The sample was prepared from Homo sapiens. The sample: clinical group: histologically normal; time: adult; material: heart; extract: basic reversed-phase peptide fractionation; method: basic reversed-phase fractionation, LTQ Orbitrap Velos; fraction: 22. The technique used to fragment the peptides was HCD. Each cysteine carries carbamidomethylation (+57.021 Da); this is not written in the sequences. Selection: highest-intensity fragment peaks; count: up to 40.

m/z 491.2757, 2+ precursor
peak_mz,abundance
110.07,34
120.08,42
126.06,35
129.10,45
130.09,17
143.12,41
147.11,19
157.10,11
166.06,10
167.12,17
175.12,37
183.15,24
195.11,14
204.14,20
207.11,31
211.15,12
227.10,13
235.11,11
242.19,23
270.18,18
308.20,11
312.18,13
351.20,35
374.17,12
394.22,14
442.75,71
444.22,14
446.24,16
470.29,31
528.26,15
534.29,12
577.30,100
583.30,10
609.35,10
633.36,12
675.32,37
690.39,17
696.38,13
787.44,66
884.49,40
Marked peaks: y1 +K = 147.11, y2 +G = 204.14, y3 +F = 351.20, y5 +PQ(+0.98) = 577.30, y6 +L = 690.39, y7 +P = 787.44, y7++ = 394.22, y8 +P = 884.49, y8++ = 442.75, b2 +PP = 195.11, y1-H2O = 129.10, y1-NH3 = 130.09, a2 = 167.12, internal PL-CO = 183.15, internal PL = 211.15, internal PQ(+0.98) = 227.10, internal PPL = 308.20, internal PQ(+0.98)F = 374.17, internal PPLPQ(+0.98) = 534.29, imm F = 120.08
Matches:
1. PPPLPQ(+0.98)FGK [0.99]
Modified residues: deamidation on Q6; Chemical formula: C48H72N10O12; Precursor error: +3.8 ppm; Share of listed intensity explained: 59%; Cleavages seen: 7 of 8; Organism: Homo sapiens; Precursor neutral mass: 980.537 Da; Residues the ladder does not order: P5-Q6